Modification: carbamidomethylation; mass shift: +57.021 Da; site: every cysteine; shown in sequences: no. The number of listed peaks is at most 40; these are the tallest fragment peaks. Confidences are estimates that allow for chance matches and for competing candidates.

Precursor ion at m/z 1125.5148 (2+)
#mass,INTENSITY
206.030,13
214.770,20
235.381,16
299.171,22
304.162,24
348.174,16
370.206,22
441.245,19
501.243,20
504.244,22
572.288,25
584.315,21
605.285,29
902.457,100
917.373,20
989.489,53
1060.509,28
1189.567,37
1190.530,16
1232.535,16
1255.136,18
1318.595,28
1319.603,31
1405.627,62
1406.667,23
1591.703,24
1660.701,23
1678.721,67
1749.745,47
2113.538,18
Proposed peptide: MAAGK[Acetyl]ASGESEEASPSLTAEER (98%)
PTMs: acetylation on K5
Explained intensity: 75%
Bond coverage: 12 of 21
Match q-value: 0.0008
Residues whose order the peaks leave open: M1-K5, G8-E9, P15-L17, A19-E20, E21-R22
Explained peaks:
- y8, 902.457
- y16, 1678.721
- y13, 1405.627
- y9, 989.489
- y17, 1749.745
- y11, 1189.567
- y12 isotope, 1319.603
- y5, 605.285
- y12, 1318.595
- y10, 1060.509
- b6, 572.288
- y15, 1591.703
- y2, 304.162
- y16-H2O, 1660.701
- internal AGK[Acetyl], 299.171
- y4, 504.244
- internal AAGK[Acetyl], 370.206
- b5, 501.243

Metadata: Material from Homo sapiens was analysed. Experimental condition: strain: HepG2; material: cells; health: hepatoblastoma; genotype: wild type; extract: lysine acetylation peptide enrichment (pan anti-Kac). The peptides come from proteins digested with trypsin. Mass spectrometer Q Exactive HF, fragmentation HCD.